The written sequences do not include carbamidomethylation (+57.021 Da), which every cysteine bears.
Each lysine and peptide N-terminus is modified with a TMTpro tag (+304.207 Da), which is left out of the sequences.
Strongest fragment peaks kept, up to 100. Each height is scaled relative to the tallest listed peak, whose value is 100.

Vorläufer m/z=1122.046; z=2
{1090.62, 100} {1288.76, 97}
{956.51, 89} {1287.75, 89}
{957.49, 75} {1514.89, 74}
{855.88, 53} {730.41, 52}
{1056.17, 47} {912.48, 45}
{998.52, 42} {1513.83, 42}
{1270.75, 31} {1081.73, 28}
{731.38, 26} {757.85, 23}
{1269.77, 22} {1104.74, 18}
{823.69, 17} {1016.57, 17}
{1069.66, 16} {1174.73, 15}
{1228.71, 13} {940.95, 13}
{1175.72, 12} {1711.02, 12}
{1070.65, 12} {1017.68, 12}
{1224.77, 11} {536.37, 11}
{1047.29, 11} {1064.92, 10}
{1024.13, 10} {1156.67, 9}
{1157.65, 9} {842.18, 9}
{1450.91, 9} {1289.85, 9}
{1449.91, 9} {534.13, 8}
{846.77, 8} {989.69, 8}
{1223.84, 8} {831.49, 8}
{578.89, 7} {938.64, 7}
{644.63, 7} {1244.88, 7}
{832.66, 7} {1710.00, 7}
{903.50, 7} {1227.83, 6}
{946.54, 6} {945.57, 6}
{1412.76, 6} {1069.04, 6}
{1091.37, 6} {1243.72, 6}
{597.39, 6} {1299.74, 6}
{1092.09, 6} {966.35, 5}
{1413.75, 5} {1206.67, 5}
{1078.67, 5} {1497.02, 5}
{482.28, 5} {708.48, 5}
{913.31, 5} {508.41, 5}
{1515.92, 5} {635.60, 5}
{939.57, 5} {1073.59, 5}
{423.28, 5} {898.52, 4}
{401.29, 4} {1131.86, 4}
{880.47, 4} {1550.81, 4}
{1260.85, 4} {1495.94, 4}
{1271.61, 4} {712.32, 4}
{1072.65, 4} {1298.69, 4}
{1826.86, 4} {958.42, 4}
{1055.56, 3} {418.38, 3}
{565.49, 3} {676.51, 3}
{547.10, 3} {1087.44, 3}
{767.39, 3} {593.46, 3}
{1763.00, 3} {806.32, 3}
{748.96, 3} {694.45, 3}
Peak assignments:
- 534.13: y5
- 730.41: y7
- 956.51: y9
- 1069.66: y10
- 1298.69: y13
- 1412.76: y14
- 418.38: b1
- 565.49: b2
- 694.45: b3
- 831.49: b4
- 945.57: b5
- 1016.57: b6
- 1073.59: b7
- 1174.73: b8
- 1287.75: b9
- 1513.83: b11
- 1710.00: b13
- 712.32: y7-H2O
- 676.51: b3-H2O
- 1055.56: b7-H2O
- 1156.67: b8-H2O
- 1269.77: b9-H2O
- 1270.75: b9-NH3
- 1495.94: b11-H2O
- 731.38: y7 iso1
- 1017.68: b6 iso1
- 1070.65: y10 iso1
- 1175.72: b8 iso1
- 1271.61: b9-NH3 iso1
- 1413.75: y14 iso1
Putative peptide: LM[+15.9949]EHNAGTLPEPVLGDDD
Confidence: 99%
Mods: oxidation on M2; Chemical formula: C89[13C]7H152N22[15N]2O35S; Cleavages seen: 11 of 17; From protein: Histidine phosphatase family protein (DEJ46_26625, A0A5P2AVR1); Protein positions: 200-217; Taxon: Streptomyces venezuelae; Measured neutral mass: 2242.077 Da; Order not shown by the fragments: P10-E11, P12-V13, L14-D18

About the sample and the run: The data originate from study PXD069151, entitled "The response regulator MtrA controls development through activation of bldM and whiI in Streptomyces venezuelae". The biological material was derived from Streptomyces venezuelae. The study asks how the response regulator MtrA controls development in Streptomyces venezuelae, whose deletion mutant is bald on R2YE but sporulates on MYM agar. Wild-type and mtrA deletion strains were grown on MYM or R2YE (without glucose) agar and compared by TMT-multiplexed proteomics. Mycelium from 5-day agar colonies lysed (SDS, French press, boiling), methanol/chloroform precipitated, trypsin digested, TMT16plex (12 channels) labelled, pooled, high-pH reversed-phase fractionated, analysed on Orbitrap Eclipse with RTS. The sample: strain: NRRL B-65442; material: mycelium from agar colonies; time: 5 days; mixed channels: wild type and mtrA deletion, each on MYM agar and R2YE agar; genome: NZ_CP018074.1. Protease used: trypsin. Precursors were fragmented using CID; instrument: Orbitrap Eclipse. Fragment m/z values are accurate only to about 0.5.